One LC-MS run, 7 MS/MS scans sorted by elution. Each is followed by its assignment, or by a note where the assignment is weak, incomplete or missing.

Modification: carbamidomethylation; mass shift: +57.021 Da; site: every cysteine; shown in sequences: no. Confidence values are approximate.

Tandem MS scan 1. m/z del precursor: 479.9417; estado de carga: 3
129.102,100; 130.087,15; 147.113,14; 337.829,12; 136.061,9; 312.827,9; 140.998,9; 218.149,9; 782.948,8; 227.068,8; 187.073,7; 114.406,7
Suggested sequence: no reliable match

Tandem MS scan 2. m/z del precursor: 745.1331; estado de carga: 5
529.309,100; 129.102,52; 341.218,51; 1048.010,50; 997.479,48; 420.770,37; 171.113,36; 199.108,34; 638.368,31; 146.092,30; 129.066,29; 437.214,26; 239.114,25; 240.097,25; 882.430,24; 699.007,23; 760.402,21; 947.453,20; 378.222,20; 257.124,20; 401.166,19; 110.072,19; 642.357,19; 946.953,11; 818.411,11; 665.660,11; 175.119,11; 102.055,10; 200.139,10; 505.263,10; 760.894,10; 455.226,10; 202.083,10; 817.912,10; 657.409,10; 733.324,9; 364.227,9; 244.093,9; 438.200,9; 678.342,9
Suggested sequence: QQPTPTS[Phospho]DSSSDSNLTTEEDEDRPEVHKPISGR isolated at M+2 [15%]; alternatively QQPTPTSDS[Phospho]SSDSNLTTEEDEDRPEVHKPISGR isolated at M+2 [15%]; alternatively QQPTPTSDSS[Phospho]SDSNLTTEEDEDRPEVHKPISGR isolated at M+2 [15%]; alternatively QQPTPTSDSSS[Phospho]DSNLTTEEDEDRPEVHKPISGR isolated at M+2 [15%]; alternatively something else [40%]
Annotated peaks (top candidate): 102.055 -> Imm-E; 110.072 -> Imm-H; 171.113 -> PT-CO internal; 175.119 -> y1; 199.108 -> PT internal; 202.083 -> SN internal; 239.114 -> b2-H2O; 240.097 -> b2-NH3; 257.124 -> b2; 437.214 -> b4-H2O; 438.200 -> b4-NH3; 455.226 -> b4; 529.309 -> y5; 638.368 -> y11^2+; 657.409 -> y6; 699.007 -> y18^3+; 760.402 -> y13^2+; 817.912 -> y14^2+; 818.411 -> y14^2+ isotope; 882.430 -> y15^2+; 946.953 -> y16^2+; 947.453 -> y16^2+ isotope; 997.479 -> y17^2+; 1048.010 -> y18^2+

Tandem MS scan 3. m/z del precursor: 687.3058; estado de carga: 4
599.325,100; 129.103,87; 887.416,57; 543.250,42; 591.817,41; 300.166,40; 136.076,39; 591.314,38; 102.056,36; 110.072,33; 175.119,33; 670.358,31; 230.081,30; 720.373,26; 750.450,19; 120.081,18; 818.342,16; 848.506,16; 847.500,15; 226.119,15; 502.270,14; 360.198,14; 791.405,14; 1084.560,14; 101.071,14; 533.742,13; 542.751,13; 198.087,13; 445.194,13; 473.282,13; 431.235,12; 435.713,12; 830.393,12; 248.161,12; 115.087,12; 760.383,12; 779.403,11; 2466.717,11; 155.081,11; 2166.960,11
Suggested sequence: S[Phospho]AAGSPPAVAAAGSGN[Deamidated]GAGGGGGVGCAPAAGAGR [80%]; alternatively SAAGS[Phospho]PPAVAAAGSGNGAGGGGGVGCAPAAGAGR isolated at M+1 [5%]
From protein: Glucocorticoid-induced transcript 1 protein (GLCCI1, Q86VQ1); Location: 26-59; Organism: Homo sapiens
Annotated peaks (top candidate): 175.119 -> y1; 300.166 -> y7^2+; 360.198 -> y4; 431.235 -> y5; 502.270 -> y6; 599.325 -> y7; 670.358 -> y8; 720.373 -> b9-H3PO4; 791.405 -> b10-H3PO4; 818.342 -> b9; 830.393 -> y9; 887.416 -> y10

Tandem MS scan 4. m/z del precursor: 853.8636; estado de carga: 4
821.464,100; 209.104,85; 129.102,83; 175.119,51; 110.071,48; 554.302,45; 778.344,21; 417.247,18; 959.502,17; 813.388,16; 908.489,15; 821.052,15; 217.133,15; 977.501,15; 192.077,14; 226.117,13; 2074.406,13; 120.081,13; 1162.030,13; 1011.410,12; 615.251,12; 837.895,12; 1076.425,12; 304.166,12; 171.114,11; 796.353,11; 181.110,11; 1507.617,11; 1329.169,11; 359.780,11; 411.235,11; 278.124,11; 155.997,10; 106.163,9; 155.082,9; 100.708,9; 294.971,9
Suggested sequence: AHSEKDQPPFGDS[Phospho]DDSVEADKS[Phospho]SPGIHLER isolated at M+2 [20%]; alternatively AHSEKDQPPFGDSDDS[Phospho]VEADKS[Phospho]SPGIHLER isolated at M+2 [20%]; alternatively AHS[Phospho]EKDQPPFGDSDDSVEADKS[Phospho]SPGIHLER isolated at M+2 [15%]; alternatively AHSEKDQPPFGDS[Phospho]DDSVEADKSS[Phospho]PGIHLER isolated at M+2 [10%]; alternatively something else [35%]
Annotated peaks (top candidate): 110.071 -> Imm-H; 120.081 -> Imm-F; 155.082 -> PG internal; 171.114 -> GI internal; 175.119 -> y1; 181.110 -> a2; 209.104 -> b2; 226.117 -> QP internal; 278.124 -> b3-H2O; 304.166 -> y2; 411.235 -> y7^2+; 417.247 -> y3; 554.302 -> y4; 778.344 -> b7-H2O; 796.353 -> b7; 821.464 -> y7; 908.489 -> y8; 977.501 -> y9-H3PO4; 1011.410 -> b18^2+

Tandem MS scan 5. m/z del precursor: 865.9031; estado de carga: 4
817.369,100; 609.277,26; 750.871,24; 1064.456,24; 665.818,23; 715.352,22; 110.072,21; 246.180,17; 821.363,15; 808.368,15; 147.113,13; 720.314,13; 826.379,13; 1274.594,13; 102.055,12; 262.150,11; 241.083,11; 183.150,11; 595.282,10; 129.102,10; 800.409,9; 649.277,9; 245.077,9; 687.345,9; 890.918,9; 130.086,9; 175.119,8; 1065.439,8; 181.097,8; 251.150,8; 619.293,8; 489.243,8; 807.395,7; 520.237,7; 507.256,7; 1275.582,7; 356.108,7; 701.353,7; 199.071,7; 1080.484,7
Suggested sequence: APVSSTESVIQSNTPT[Phospho]PPPSQPLNETAEEESR isolated at M+1 [35%]; alternatively APVSSTESVIQSNT[Phospho]PTPPPSQPLNETAEEESR isolated at M+1 [20%]; alternatively APVS[Phospho]STESVIQSNTPTPPPSQPLNETAEEESR isolated at M+1 [10%]; alternatively APVSS[Phospho]TESVIQSNTPTPPPSQPLNETAEEESR isolated at M+1 [10%]; alternatively something else [25%]
Annotated peaks (top candidate): 102.055 -> Imm-E; 175.119 -> y1; 262.150 -> y2; 507.256 -> PPPSQ internal; 520.237 -> y4; 649.277 -> y5; 720.314 -> y6; 821.363 -> y7; 890.918 -> y16^2+; 1064.456 -> y9; 1080.484 -> y19^2+; 1274.594 -> y11

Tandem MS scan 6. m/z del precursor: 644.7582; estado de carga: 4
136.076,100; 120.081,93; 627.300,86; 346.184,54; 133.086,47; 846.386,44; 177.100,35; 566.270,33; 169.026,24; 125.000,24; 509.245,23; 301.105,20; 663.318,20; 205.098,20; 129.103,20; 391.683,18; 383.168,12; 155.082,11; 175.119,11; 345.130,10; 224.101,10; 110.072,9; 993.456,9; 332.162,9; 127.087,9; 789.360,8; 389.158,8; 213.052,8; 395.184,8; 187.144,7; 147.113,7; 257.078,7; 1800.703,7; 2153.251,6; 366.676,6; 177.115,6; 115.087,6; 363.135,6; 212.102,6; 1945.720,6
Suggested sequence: GFGDGYNGYGGGPGGGNFGGS[Phospho]PGYGGGR isolated at M+1 [90%]
Mods: phosphorylation on S21; Molecular formula: C108H144N33O40P; From protein: Heterogeneous nuclear ribonucleoproteins A2/B1 (HNRNPA2B1, P22626); Location: 239-266; Organism: Homo sapiens
Annotated peaks: 120.081 -> Imm-F; 127.087 -> GP-CO internal; 136.076 -> Imm-Y; 155.082 -> GP internal; 175.119 -> y1; 177.100 -> a2; 205.098 -> b2; 212.102 -> GGP internal; 332.162 -> y7^2+; 346.184 -> y4; 366.676 -> y8-H3PO4^2+; 383.168 -> PGGGN internal; 395.184 -> y9-H3PO4^2+; 509.245 -> y5; 566.270 -> y6; 663.318 -> y7; 789.360 -> y9-H3PO4; 846.386 -> y10-H3PO4; 993.456 -> y11-H3PO4

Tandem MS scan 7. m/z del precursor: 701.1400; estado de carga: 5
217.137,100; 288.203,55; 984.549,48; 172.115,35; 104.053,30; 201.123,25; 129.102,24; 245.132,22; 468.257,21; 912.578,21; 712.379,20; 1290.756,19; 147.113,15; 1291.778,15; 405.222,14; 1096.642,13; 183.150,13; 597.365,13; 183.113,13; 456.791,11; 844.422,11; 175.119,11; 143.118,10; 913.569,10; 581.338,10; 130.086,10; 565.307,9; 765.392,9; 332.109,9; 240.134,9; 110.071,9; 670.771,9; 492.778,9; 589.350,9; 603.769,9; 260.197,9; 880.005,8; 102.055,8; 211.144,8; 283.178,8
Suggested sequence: unknown

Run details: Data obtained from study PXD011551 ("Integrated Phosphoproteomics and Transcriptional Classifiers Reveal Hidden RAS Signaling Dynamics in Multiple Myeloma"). Sample origin: Homo sapiens. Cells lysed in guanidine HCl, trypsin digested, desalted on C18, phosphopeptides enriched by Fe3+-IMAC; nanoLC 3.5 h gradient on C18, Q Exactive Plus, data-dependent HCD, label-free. Experimental condition: health: multiple myeloma; strain: MM.1S; extract: phosphopeptide enrichment (Fe3+-IMAC). Enzyme used for proteolysis: trypsin. Instrument: Q Exactive Plus; fragmentation: HCD.